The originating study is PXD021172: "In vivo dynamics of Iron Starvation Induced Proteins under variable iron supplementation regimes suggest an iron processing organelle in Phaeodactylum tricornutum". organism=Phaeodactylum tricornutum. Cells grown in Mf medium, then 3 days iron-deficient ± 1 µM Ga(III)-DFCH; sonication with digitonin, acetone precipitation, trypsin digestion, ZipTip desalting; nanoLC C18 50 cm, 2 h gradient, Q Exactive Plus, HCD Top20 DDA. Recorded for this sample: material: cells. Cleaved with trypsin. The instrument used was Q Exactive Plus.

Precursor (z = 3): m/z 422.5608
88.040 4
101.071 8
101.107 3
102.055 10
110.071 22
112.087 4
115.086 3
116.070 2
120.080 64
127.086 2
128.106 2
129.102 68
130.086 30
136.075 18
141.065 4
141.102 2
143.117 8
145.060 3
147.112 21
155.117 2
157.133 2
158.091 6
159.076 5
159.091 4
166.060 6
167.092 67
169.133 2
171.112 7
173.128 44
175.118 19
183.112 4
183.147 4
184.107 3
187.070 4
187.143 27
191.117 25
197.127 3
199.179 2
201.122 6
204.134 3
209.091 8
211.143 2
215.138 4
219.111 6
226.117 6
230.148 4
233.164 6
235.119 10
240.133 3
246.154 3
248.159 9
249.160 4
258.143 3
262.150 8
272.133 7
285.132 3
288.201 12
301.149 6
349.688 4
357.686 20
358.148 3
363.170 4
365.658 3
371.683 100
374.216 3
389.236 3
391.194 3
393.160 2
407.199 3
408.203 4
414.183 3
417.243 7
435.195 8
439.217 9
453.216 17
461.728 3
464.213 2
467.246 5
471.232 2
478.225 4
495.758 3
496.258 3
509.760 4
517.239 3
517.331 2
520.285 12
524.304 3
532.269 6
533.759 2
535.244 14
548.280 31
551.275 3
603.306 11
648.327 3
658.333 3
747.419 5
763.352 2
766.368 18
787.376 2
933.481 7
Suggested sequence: RDYLH(cam)YITK
Confidence in the match: strong, 90%
Runners-up: none
Elemental formula: C58H88N16O16; Error: +3.3 ppm; Explained intensity: 39%; Organism: Phaeodactylum tricornutum; Observed mass: 1264.661 Da
Fragment assignments: 147.112: y1 +K | 248.159: y2 +T | 524.304: y4 +YI | 272.133: b2 +RD | 435.195: b3 +Y | 548.280: b4 +L | 371.683: b5^2 +H(cam) | 453.216: b6^2 +Y | 509.760: b7^2 +I | 129.102: y1-18 | 130.086: y1-17 | 230.148: y2-18 | 116.070: y2-17^2 | 363.170: b5-17^2 | 551.275: b8-18^2 | 407.199: a3 | 520.285: a4 | 471.232: YLH(cam) internal | 88.040: imm D | 101.107: imm K | 110.071: imm H | 112.087: imm R-17 | 136.075: imm Y